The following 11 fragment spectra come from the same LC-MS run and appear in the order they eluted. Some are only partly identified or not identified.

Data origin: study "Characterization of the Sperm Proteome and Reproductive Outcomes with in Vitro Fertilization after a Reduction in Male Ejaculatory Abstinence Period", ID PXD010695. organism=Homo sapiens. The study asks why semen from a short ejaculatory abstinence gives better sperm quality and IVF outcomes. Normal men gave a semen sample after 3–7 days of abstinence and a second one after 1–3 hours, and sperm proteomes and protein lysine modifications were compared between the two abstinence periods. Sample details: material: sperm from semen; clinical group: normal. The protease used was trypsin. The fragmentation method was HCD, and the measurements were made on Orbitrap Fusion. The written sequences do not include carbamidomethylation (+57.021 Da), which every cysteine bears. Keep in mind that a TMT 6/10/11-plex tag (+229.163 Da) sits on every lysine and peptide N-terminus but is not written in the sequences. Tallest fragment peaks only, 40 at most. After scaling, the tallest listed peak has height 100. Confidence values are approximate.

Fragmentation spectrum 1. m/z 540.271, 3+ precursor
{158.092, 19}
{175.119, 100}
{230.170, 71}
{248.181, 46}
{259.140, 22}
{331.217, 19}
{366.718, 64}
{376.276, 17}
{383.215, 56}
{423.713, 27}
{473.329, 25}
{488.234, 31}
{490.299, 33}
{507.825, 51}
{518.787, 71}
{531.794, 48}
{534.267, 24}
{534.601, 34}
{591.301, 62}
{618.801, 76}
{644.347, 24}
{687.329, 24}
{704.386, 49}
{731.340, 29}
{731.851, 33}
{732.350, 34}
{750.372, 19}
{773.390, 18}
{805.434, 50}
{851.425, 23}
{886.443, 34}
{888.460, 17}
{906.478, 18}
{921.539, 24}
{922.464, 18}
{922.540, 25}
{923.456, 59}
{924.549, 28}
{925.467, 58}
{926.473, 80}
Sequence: none found

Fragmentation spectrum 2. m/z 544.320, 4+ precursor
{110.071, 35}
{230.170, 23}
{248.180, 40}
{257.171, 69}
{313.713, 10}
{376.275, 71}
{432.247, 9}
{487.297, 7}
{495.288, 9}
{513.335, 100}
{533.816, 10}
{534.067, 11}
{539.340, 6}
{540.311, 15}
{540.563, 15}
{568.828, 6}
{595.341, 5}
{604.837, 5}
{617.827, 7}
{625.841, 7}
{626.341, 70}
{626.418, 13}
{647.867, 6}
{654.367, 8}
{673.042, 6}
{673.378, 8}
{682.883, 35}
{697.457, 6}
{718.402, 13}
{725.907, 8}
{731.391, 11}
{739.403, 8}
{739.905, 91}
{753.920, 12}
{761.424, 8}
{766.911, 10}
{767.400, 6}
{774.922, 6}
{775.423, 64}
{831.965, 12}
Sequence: no confident match

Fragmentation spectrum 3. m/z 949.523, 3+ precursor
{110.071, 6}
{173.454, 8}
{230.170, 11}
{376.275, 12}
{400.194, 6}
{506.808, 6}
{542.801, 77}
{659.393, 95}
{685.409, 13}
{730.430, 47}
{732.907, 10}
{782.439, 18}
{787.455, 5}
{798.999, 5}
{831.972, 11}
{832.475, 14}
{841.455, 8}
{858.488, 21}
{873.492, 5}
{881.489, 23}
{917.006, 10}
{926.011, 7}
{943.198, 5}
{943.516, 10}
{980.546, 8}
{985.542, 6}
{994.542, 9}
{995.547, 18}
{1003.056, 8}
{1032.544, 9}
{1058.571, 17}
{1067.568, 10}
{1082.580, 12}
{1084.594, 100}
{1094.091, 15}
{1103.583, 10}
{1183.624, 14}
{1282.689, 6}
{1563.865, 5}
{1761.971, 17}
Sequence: NILDRQDPPSVVVTSHQAPGEK with an M+1 precursor, very high
Calculated mass: 2844.5500 Da; Residues whose order the peaks leave open: N1-D4, R5-D7, P8-V11, P19-E21
Labelled peaks: 110.07 -> immonium H, 230.17 -> whole tag, 376.28 -> y1, 400.19 -> internal-DRQ, 542.80 -> b7^2, 659.39 -> y4, 685.41 -> b4, 730.43 -> y5, 732.91 -> b11^2, 782.44 -> b12^2, 831.97 -> b13^2, 832.48 -> b13^2 iso1, 841.46 -> y6-NH3, 858.49 -> y6, 873.49 -> b14-H2O^2, 881.49 -> y15^2, 917.01 -> b15-H2O^2, 926.01 -> b15^2, 943.52 -> precursor-NH3^3, 985.54 -> b16-H2O^2, 994.54 -> b16^2, 995.55 -> y7, 1058.57 -> b17^2, 1067.57 -> b7-NH3, 1082.58 -> y8, 1084.59 -> b7, 1094.09 -> b18^2, 1183.62 -> y9, 1282.69 -> y10, 1563.87 -> b12, 1761.97 -> y15

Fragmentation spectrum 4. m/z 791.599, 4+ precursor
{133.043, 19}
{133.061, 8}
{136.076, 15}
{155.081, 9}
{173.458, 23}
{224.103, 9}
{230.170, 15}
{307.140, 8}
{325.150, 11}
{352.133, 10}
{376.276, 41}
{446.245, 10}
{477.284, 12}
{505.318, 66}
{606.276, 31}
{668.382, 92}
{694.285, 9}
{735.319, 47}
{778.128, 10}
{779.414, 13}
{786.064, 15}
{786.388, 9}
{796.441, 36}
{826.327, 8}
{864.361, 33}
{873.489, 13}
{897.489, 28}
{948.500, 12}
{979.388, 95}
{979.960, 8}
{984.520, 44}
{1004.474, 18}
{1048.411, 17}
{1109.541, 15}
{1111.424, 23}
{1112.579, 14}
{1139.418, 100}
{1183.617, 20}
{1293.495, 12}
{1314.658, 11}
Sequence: DTCEEDCPGSTM[Oxidation]GYMAQSTQYEK with an M+1 precursor, moderate or DTCEEDCPGSTMGYM[Oxidation]AQSTQYEK with an M+1 precursor, very low
The peaks do not settle the modification site.
Labelled peaks under the best match: 133.04 -> immonium C(cam), 136.08 -> immonium Y, 155.08 -> internal-PG, 230.17 -> whole tag, 352.13 -> internal-GYM, 376.28 -> y1, 446.25 -> b2, 505.32 -> y2, 606.28 -> b3, 668.38 -> y3, 735.32 -> b4, 779.41 -> y4-NH3, 796.44 -> y4, 864.36 -> b5, 897.49 -> y5, 979.39 -> b6, 984.52 -> y6, 1111.42 -> a7, 1112.58 -> y7, 1139.42 -> b7, 1183.62 -> y8, 1293.50 -> b9, 1314.66 -> y9

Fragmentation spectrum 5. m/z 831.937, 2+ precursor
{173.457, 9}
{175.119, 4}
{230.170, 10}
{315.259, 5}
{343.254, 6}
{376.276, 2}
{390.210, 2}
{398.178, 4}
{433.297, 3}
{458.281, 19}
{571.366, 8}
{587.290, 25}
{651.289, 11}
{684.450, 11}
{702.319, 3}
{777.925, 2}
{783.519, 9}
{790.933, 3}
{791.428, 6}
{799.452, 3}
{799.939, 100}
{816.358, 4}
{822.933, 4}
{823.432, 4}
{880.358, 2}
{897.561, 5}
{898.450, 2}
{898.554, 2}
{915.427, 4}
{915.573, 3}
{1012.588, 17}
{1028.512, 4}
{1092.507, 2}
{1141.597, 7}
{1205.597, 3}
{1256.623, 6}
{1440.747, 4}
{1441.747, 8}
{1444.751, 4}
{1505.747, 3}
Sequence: IDILVNN[Deamidated]GGM[Oxidation]SQR, very high
Calculated mass: 1661.8610 Da; Residues whose order the peaks leave open: G8-M10, S11-Q12
Labelled peaks: 175.12 -> y1, 230.17 -> whole tag, 315.26 -> a1, 343.25 -> b1, 390.21 -> y3, 458.28 -> b2, 571.37 -> b3, 587.29 -> y6-CH4SO, 651.29 -> y6, 684.45 -> b4, 702.32 -> y7-CH4SO, 783.52 -> b5, 799.94 -> precursor-CH4SO^2, 816.36 -> y8-CH4SO, 822.93 -> precursor-H2O^2, 823.43 -> precursor-NH3^2, 880.36 -> y8, 897.56 -> b6, 915.43 -> y9-CH4SO, 1012.59 -> b7, 1028.51 -> y10-CH4SO, 1092.51 -> y10, 1141.60 -> y11-CH4SO, 1205.60 -> y11, 1256.62 -> y12-CH4SO

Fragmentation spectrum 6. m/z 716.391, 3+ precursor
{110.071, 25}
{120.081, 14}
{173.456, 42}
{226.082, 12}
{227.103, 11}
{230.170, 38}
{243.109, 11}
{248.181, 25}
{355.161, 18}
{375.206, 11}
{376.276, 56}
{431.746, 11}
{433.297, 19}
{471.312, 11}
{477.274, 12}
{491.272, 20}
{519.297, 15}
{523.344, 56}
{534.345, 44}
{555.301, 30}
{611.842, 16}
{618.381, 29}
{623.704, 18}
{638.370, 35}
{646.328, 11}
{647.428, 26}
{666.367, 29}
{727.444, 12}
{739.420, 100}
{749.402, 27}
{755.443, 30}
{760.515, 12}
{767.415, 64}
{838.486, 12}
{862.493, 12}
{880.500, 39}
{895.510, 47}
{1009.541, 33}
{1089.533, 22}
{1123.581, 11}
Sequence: STTFTIENQGVTDFK with an M+1 precursor, very high
Calculated mass: 2145.1359 Da; Residues whose order the peaks leave open: S1-T3
Labelled peaks: 120.08 -> immonium F, 230.17 -> whole tag, 243.11 -> internal-NQ, 376.28 -> y1, 519.30 -> b3, 523.34 -> y2, 638.37 -> y3, 666.37 -> b4, 739.42 -> y4, 749.40 -> b5-H2O, 767.42 -> b5, 838.49 -> y5, 862.49 -> b6-H2O, 880.50 -> b6, 895.51 -> y6, 1009.54 -> b7, 1123.58 -> b8

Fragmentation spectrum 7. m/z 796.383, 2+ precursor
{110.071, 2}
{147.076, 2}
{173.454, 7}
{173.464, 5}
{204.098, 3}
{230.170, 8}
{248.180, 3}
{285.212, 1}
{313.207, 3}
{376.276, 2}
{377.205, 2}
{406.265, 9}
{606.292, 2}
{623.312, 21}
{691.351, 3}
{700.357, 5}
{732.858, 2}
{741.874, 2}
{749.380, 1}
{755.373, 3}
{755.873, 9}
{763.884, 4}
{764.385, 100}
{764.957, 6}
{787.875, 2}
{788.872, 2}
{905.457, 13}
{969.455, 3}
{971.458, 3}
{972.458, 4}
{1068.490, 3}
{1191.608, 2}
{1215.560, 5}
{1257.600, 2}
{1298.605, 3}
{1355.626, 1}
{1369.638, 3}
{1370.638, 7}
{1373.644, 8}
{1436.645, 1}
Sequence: unidentified

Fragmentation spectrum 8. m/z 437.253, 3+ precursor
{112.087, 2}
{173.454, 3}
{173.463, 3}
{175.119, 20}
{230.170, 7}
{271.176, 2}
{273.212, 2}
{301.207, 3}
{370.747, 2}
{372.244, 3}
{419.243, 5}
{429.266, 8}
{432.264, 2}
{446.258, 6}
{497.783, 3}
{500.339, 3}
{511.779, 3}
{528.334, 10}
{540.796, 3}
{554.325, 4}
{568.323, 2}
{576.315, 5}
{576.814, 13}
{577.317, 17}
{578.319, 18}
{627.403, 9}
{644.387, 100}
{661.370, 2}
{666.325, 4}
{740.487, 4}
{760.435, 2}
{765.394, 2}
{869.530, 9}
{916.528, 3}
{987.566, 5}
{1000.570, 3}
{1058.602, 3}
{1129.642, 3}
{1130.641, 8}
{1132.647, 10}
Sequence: AAGVVLEMIR, carrying a sodium ion in place of a proton (+21.982 Da) at an undetermined site, high
Labelled peaks: 112.09 -> immonium R-NH3, 175.12 -> y1, 230.17 -> whole tag, 271.18 -> y2-NH3, 273.21 -> a1, 301.21 -> b1, 372.24 -> b2, 419.24 -> y3, 429.27 -> b3, 500.34 -> a4, 528.33 -> b4, 627.40 -> b5, 666.33 -> y5-NH3, 740.49 -> b6, 765.39 -> y6-NH3

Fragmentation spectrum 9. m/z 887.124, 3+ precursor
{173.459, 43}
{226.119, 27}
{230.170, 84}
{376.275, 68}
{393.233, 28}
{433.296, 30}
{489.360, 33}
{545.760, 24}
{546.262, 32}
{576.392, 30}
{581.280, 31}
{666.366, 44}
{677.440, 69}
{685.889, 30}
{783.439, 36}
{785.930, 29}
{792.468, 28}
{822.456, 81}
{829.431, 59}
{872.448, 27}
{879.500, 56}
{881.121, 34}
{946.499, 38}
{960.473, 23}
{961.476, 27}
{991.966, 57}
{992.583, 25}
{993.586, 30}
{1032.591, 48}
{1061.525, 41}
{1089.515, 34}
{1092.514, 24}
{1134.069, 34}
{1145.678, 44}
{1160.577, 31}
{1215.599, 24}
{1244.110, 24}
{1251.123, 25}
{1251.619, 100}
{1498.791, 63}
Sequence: YSSVYMEAEATALLSDTSLK, carrying a sodium ion in place of a proton (+21.982 Da) at an undetermined site, high
Labelled peaks: 230.17 -> whole tag, 376.28 -> y1, 393.23 -> b1, 489.36 -> y2, 576.39 -> y3, 666.37 -> b4, 677.44 -> y4, 785.93 -> y13^2, 792.47 -> y5, 829.43 -> b5, 879.50 -> y6, 881.12 -> precursor-H2O^3, 960.47 -> b6, 961.48 -> b6 iso1, 992.58 -> y7, 993.59 -> y7 iso1, 1061.53 -> a7, 1089.52 -> b7, 1134.07 -> y19^2

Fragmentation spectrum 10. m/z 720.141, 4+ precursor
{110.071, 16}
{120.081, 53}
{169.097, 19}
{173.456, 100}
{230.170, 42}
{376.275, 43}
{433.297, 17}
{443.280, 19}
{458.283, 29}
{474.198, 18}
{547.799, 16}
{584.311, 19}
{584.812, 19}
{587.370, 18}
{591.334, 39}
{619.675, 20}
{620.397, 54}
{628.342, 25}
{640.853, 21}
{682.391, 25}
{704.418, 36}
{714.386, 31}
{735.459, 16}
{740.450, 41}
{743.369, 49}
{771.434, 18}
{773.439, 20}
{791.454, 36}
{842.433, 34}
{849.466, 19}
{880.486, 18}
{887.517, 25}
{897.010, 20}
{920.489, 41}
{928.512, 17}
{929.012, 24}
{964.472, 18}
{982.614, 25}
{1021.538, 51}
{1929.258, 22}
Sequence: FVDLSETPAFIFLHELHAM[Oxidation]GK with an M+1 precursor, very high
Calculated mass: 2875.5348 Da; Residues whose order the peaks leave open: F1-D3, P8-I11, H14-M19
Labelled peaks: 110.07 -> immonium H, 120.08 -> immonium F, 230.17 -> whole tag, 376.28 -> y1, 433.30 -> y2, 584.31 -> y8^2, 584.81 -> y8^2 iso1, 587.37 -> y4-CH4SO, 591.33 -> b3, 640.85 -> y9^2, 682.39 -> y10-CH4SO^2, 704.42 -> b4, 714.39 -> y10^2, 773.44 -> b5-H2O, 791.45 -> b5, 920.49 -> b6, 928.51 -> y14^2, 929.01 -> y14^2 iso1, 1021.54 -> b7

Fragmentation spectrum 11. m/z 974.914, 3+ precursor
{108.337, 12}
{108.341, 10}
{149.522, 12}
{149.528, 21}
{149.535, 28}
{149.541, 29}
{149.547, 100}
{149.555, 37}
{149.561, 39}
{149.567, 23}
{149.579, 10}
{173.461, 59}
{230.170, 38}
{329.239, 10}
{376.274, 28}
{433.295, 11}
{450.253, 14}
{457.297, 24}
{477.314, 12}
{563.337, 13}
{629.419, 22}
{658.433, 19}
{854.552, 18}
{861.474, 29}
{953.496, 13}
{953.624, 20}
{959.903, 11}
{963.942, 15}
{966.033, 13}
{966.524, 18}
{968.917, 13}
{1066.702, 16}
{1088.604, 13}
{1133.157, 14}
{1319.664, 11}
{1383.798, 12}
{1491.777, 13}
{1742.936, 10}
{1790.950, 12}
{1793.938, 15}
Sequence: ITLTPVVILTGYMDEELAKK with an M+1 precursor, high
Calculated mass: 2920.7168 Da; Residues whose order the peaks leave open: I1-T4, P5-V6, T10-K19
Labelled peaks: 230.17 -> whole tag, 376.27 -> y1, 658.43 -> b4, 854.55 -> b6, 953.62 -> b7, 1066.70 -> b8, 1742.94 -> y11